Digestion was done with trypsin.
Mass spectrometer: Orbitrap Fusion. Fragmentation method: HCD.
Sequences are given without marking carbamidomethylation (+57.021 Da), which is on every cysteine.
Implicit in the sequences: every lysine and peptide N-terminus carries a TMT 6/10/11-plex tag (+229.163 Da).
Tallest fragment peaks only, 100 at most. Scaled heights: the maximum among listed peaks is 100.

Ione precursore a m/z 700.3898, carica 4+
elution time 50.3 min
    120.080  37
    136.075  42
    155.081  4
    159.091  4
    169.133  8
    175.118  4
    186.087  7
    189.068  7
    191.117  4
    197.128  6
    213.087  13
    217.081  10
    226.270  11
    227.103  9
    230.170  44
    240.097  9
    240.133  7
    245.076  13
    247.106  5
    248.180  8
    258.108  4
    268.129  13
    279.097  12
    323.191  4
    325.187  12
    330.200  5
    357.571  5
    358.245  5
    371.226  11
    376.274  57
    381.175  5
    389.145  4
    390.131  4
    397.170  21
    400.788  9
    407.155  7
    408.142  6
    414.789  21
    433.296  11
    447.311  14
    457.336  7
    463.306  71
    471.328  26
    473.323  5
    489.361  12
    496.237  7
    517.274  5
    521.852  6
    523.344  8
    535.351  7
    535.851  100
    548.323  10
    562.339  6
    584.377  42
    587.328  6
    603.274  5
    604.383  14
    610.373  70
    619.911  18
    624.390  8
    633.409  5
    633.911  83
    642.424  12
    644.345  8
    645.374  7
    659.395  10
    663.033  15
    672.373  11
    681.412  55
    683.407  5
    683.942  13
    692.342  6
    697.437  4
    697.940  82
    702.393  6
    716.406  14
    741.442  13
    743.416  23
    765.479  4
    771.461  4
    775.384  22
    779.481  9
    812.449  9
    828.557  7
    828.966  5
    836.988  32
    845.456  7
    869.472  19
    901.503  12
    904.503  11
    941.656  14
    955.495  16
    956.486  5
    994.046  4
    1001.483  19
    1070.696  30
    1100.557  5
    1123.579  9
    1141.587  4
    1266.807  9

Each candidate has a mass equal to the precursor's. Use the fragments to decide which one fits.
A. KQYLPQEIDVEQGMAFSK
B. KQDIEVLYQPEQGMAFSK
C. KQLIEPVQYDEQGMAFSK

C (KQLIEPVQYDEQGMAFSK).

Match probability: 99%
Identified fragments:
120.080 immonium F
136.075 immonium Y
169.133 internal-PV-28
186.087 internal-QG
189.068 internal-GM
197.128 internal-PV
217.081 internal-DE-28
227.103 internal-EP
230.170 whole tag
240.097 internal-EQ-18
245.076 internal-DE
258.108 internal-EQ
279.097 internal-YD
325.187 internal-PVQ
358.245 b2^2
376.274 y1
390.131 internal-YDE-18
407.155 internal-QYD
408.142 internal-YDE
414.789 b3^2
463.306 y2
471.328 b4^2
535.851 b5^2
584.377 b6^2
603.274 internal-PVQYD
610.373 y3
633.911 b7^2
681.412 y4
697.940 b8^2
812.449 y5
836.988 b10^2
869.472 y6
901.503 b11^2
941.656 b4
994.046 b13^2
1070.696 b5
1266.807 b7